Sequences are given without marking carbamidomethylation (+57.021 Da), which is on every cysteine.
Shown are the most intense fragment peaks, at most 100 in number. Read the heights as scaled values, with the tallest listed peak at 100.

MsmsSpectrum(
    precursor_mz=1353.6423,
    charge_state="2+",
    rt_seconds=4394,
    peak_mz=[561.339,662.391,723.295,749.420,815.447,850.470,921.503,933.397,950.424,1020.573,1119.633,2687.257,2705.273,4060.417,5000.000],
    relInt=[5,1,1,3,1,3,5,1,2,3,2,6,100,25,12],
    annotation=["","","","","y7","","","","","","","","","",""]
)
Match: AAHEAFSVQDITNACFEPVNQMVK
Confidence: 0.60
Neutral mass: 2705.270 Da

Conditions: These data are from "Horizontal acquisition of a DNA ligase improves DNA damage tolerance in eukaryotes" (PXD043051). The sample originates from Adineta vaga. Sample details: material: whole animal soluble protein extract. Digestion enzyme: trypsin. Instrument | timsTOF Pro.